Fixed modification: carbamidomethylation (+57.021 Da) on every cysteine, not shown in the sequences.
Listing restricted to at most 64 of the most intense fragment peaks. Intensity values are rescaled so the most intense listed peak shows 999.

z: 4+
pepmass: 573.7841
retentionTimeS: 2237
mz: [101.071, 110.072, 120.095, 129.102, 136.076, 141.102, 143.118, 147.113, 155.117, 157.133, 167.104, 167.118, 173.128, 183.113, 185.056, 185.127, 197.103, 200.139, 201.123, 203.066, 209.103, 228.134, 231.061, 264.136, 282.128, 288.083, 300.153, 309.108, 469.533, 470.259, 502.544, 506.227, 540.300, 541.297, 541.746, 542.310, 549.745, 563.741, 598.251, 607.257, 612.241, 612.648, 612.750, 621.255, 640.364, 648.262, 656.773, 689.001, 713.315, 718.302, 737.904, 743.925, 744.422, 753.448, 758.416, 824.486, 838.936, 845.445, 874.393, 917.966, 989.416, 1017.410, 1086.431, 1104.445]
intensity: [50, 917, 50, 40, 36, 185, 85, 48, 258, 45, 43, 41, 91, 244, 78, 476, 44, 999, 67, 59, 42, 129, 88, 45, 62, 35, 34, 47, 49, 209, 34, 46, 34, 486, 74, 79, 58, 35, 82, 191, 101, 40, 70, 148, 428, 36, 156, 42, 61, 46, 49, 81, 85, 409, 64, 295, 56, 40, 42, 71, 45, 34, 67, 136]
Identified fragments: 185.127 y1 +R[Label:13C(6)15N(4)] | 300.153 y2 +D | 470.259 y4 +GI | 541.297 y5 +A | 640.364 y6 +V | 753.448 y7 +L | 824.486 y8 +A | 737.904 y13++ | 838.936 y15++ +SD | 917.966 y17++ +GT | 689.001 y19+++ +DD | 228.134 b2 +NI | 167.118 y1-H2O | 598.251 b6-H2O | 200.139 a2 | 185.056 int SD-H2O | 203.066 int SD | 209.103 int HA | 231.061 int DD | 288.083 int DDG | 110.072 imm(H) | 136.076 imm(Y)
Putative IDs:
1. NIDDGTSDR[Label:13C(6)15N(4)]PYSHALVAGIDR[Label:13C(6)15N(4)]: high, 99%
Modified residues: a heavy SILAC label on R9 and a heavy SILAC label on R21; Molecular formula: C83[13C]12H150N22[15N]8O35; Theoretical neutral mass: 2291.1045 Da; Precursor mass error: +1.2 ppm; Matched intensity: 61%; Cleavages seen: 11 of 20; Source protein: Large ribosomal subunit protein eL27 (RPL27, P61353); Location: 28-48; Taxon: Homo sapiens; Observed mass: 2291.107 Da; Residues whose order the peaks leave open: N1-I2, G5-T6, S7-D8, R9-H13, G18-I19

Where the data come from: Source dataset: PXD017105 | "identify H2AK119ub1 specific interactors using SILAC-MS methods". The biological material was derived from Homo sapiens. Sample conditions: strain: HEK293T; material: nuclear extract pull-down; extract: mononucleosome pull-down, in-gel digest; bait: H2AK119ub1 mononucleosome and unmodified H2A mononucleosome mixed. Digest: trypsin. Instrument and fragmentation method: Q Exactive, HCD.